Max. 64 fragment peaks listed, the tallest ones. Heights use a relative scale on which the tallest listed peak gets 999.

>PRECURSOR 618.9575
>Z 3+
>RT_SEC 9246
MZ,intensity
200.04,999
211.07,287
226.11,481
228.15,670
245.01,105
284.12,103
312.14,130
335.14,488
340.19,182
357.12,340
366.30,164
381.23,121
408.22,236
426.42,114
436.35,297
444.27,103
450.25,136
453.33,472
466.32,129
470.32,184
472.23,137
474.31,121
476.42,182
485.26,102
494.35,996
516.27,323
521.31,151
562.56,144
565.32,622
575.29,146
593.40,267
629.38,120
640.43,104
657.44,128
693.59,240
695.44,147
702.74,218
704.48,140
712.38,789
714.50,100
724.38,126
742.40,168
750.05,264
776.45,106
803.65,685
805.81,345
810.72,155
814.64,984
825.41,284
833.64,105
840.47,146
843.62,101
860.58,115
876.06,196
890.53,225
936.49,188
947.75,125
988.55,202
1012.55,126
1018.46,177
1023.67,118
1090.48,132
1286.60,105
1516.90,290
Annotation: 335.14 [y2 +C[Carbamidomethyl]R], 450.25 [y3 +D], 565.32 [y4 +D], 712.38 [y5 +F], 825.41 [y6 +L], 988.55 [y7 +Y], 693.59 [y10²⁺ +PHY], 750.05 [y11²⁺ +I], 814.64 [y12²⁺ +E], 228.15 [b2 +NL], 357.12 [b3 +E], 470.32 [b4 +I], 704.48 [b6 +PH], 211.07 [b2-NH3], 340.19 [b3-NH3], 453.33 [b4-NH3], 1012.55 [b8-H2O], 200.04 [a2]
Putative peptide: NLEIPHYYLFDDC[Carbamidomethyl]R
Confidence: almost certain
Mods: carbamidomethylation on C13
Chemical formula: C84H119N21O25S
Residues the ladder does not order: N1-L2, P5-H6, C13-R14

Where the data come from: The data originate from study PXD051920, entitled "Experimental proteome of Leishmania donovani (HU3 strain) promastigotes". In terms of species, the sample is from Leishmania donovani. Deep proteome profiling of Leishmania donovani HU3 promastigotes used for proteogenomic re-annotation of the genome, including new protein-coding genes, N-terminal extensions and post-translational modifications. A single cultured sample was digested by different procedures (S-Trap or in-gel, trypsin or chymotrypsin) and analysed by LC-MS/MS; there are no experimental groups. Sample conditions: strain: HU3; material: promastigote cells; time: mid-logarithmic growth phase; medium: RPMI with 10% fetal bovine serum and hemin. The peptides come from proteins digested with trypsin. For these measurements the instrument was LTQ Orbitrap Velos. Fragment m/z values are accurate only to about 0.5.